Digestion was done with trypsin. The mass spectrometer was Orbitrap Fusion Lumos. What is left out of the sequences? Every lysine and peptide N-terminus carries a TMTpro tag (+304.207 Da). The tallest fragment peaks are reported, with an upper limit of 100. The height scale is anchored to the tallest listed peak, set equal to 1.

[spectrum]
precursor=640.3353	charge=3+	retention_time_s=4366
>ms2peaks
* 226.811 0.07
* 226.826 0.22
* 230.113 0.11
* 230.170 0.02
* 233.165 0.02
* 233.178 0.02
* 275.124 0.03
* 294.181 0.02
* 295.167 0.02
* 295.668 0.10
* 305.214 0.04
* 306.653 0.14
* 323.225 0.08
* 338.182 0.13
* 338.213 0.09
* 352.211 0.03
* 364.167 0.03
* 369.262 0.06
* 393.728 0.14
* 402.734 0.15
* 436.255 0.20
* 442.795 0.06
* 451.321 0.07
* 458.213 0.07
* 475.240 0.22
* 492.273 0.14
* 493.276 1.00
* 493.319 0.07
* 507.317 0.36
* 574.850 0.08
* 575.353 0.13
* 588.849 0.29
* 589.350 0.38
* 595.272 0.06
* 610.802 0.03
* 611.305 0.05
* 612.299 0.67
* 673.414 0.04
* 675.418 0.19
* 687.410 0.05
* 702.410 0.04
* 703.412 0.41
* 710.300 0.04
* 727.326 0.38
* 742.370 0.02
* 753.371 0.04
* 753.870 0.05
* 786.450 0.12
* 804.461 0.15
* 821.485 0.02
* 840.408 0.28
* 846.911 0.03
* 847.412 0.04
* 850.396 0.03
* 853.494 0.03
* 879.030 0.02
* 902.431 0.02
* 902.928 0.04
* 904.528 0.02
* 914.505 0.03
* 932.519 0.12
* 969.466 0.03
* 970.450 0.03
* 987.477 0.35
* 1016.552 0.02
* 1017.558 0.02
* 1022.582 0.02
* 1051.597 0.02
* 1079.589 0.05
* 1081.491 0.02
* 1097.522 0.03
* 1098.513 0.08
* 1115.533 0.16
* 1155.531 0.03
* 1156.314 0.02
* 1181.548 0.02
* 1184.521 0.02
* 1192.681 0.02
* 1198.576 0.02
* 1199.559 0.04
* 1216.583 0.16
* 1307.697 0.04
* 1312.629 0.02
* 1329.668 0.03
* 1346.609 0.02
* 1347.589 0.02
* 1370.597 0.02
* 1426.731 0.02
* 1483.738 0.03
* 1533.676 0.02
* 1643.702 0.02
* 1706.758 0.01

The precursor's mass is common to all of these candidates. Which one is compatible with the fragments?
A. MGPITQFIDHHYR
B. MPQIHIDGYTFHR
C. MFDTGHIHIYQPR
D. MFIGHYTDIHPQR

Candidate A. Matched b and y ions stand at 22 for A, 3 for B, 3 for C and 4 for D.

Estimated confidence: 99%
Peak assignments:
ion	m/z
y2	338.182
y3	475.240
y4	612.299
y4++	306.653
y5	727.326
y5++	364.167
y6	840.408
y7	987.477
y8	1115.533
y9	1216.583
y10	1329.668
y11	1426.731
y12	1483.738
y12++	742.370
b1	436.255
b2	493.276
b4	703.412
b5	804.461
b6	932.519
b7	1079.589
b8	1192.681
b9	1307.697
y3-NH3	458.213
y4-NH3	595.272
y5-NH3	710.300
y7-H2O	969.466
y7-NH3	970.450
y8-H2O	1097.522
y8-NH3	1098.513
y9-H2O	1198.576
y9-NH3	1199.559
b5-H2O	786.450
b6-H2O	914.505
a4	675.418
a6	904.528
a7	1051.597
TQ internal	230.113
HH internal	275.124
intact tag	305.214